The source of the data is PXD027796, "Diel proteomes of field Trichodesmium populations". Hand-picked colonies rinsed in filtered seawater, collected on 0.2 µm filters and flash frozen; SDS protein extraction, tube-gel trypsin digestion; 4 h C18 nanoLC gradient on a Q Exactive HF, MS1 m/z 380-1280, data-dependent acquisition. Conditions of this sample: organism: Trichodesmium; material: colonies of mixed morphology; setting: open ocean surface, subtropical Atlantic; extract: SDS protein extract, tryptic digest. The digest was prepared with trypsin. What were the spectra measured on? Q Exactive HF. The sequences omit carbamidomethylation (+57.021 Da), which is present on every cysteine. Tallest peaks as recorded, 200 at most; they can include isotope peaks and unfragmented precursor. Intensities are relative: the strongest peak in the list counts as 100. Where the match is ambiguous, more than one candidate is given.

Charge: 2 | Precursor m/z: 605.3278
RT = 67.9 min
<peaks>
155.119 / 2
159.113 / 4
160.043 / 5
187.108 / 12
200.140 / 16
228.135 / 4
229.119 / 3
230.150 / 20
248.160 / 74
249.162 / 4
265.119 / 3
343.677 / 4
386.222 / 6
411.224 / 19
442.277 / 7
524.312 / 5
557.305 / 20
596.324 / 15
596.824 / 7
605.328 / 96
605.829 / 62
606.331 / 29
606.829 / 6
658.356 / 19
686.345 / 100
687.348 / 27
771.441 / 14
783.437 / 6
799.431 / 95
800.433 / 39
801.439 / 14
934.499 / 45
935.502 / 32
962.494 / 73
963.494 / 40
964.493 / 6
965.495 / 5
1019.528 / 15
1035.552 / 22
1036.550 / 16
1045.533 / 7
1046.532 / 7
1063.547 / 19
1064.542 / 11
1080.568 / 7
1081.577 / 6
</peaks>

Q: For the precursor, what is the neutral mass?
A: 1208.641 Da, from (m/z − 1.00728) × 2.

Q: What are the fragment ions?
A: 248.160 (y2 +TK), 411.224 (y3 +Y), 524.312 (y4 +I), 187.108 (b2 +VS), 442.277 (b4 +VR), 557.305 (b5 +D), 686.345 (b6 +E), 343.677 (b6^2), 799.431 (b7 +I), 962.494 (b8 +Y), 1063.547 (b9 +T), 230.150 (y2-H2O), 1045.533 (b9-H2O), 159.113 (a2), 658.356 (a6), 771.441 (a7), 934.499 (a8), 1035.552 (a9), 596.324 (p-H2O^2), 605.328 (p^2), 265.119 (YT internal), 249.162 (y2 iso1), 596.824 (p-H2O^2 iso1), 605.829 (p^2 iso1), 606.331 (p^2 iso2), 606.829 (p^2 iso3), 687.348 (b6 iso1), 800.433 (b7 iso1), 801.439 (b7 iso2), 935.502 (a8 iso1), 963.494 (b8 iso1), 964.493 (b8 iso2), 965.495 (b8 iso3), 1036.550 (a9 iso1), 1046.532 (b9-H2O iso1), 1064.542 (b9 iso1)

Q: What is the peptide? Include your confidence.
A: VSVRDEIYTK
Estimated probability: 0.99

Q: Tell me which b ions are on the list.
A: b2, b4, b5, b6, b7, b8 and b9.

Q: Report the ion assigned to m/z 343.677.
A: For m/z 343.677, the assignment is b6^2: the first 6 residues (VSVRDE), charge 2+.